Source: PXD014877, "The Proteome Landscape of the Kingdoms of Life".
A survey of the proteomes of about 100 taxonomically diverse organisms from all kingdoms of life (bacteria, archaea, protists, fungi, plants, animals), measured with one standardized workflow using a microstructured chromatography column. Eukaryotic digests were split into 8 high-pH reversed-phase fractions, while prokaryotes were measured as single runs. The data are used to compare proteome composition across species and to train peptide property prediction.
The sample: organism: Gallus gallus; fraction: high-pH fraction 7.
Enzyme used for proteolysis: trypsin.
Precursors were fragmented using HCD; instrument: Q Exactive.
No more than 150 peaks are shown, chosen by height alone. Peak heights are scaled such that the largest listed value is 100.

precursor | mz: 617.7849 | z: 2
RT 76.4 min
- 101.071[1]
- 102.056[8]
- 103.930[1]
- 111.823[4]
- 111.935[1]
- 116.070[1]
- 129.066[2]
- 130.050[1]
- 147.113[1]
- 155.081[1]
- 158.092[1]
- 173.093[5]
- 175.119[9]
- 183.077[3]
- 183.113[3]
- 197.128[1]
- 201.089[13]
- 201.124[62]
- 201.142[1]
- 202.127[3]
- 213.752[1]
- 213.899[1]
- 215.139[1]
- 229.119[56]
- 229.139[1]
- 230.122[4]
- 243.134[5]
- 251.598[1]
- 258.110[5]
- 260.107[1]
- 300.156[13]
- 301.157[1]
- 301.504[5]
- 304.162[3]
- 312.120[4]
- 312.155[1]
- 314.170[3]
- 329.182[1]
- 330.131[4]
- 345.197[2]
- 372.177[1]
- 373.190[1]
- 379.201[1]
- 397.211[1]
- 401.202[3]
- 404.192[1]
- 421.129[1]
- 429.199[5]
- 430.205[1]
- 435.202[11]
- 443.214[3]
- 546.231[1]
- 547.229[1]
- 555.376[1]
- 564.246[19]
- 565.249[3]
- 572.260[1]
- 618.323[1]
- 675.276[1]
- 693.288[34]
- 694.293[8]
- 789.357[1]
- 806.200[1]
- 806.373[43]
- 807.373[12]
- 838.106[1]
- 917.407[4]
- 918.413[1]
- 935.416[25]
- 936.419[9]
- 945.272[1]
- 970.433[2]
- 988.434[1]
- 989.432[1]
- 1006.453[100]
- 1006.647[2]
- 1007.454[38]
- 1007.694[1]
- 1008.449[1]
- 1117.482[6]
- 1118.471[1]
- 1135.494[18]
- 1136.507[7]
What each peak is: [(102.056, "imm E"), (158.092, "y1-NH3"), (173.093, "int EA-CO"), (175.119, "y1"), (183.077, "int EA-H2O"), (201.089, "int EA"), (201.124, "a2"), (202.127, "a2 13C"), (215.139, "int EL-CO"), (229.119, "b2"), (230.122, "b2 13C"), (243.134, "int EL"), (300.156, "b3"), (301.157, "b3 13C"), (304.162, "y2"), (312.120, "int EAE-H2O"), (314.170, "int AEL"), (330.131, "int EAE"), (372.177, "int ELE"), (401.202, "a4"), (429.199, "b4"), (430.205, "b4 13C"), (435.202, "y3"), (443.214, "int EAEL"), (546.231, "y4-H2O"), (564.246, "y4"), (565.249, "y4 13C"), (675.276, "y5-H2O"), (693.288, "y5"), (694.293, "y5 13C"), (806.373, "y6"), (807.373, "y6 13C"), (917.407, "y7-H2O"), (918.413, "y7-H2O 13C"), (935.416, "y7"), (936.419, "y7 13C"), (988.434, "y8-H2O"), (989.432, "y8-H2O 13C"), (1006.453, "y8"), (1007.454, "y8 13C"), (1008.449, "y8 13C2"), (1117.482, "y9-H2O"), (1118.471, "y9-NH3"), (1135.494, "y9")]
Best match: VEAELEEMER (0.99)
Modifications: none
Molecular formula: C50H83N13O21S
Theoretical neutral mass: 1233.5547 Da
Precursor mass error: +0.4 ppm
Explained intensity: 91%
Bonds covered: 9 of 9
Neutral mass: 1233.555 Da
Order not fixed by the main ion series: none